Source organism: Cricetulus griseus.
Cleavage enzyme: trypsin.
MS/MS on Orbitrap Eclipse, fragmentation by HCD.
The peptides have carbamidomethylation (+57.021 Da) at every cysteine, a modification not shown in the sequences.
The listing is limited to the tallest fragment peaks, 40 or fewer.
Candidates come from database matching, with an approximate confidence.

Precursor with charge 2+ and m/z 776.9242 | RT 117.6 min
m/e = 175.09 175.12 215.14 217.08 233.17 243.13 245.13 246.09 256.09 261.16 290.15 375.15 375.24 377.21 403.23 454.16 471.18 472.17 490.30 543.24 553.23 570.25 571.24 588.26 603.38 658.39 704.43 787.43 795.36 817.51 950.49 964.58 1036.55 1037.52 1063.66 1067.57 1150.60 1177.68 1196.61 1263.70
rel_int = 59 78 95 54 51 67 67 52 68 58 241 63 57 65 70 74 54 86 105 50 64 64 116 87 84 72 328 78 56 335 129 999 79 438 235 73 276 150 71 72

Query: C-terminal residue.
That is arginine (R).

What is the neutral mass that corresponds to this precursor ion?
The calculation (m/z − 1.00728) × 2 returns 1551.834 Da.

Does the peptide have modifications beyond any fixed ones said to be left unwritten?
No, there is none to report.

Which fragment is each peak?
{"y8": 1037.52, "y9": 1150.60, "b3": 290.15, "y7": 950.49, "y1": 175.12, "y6": 787.43, "y5": 658.39, "y10": 1263.70, "b4": 403.23, "a4": 375.24}

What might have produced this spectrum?
AAFLLSYEELLQR
Confidence: 99%
Competing matches: none in contention
Likely interfering peptide: GTDTNVFITILTTR/2 at m/z 776.42, with b4 375.15, y3 377.21, y4 490.30, b6 588.26, y5 603.38, y6 704.43, y7 817.51, y8 964.58, y9 1063.66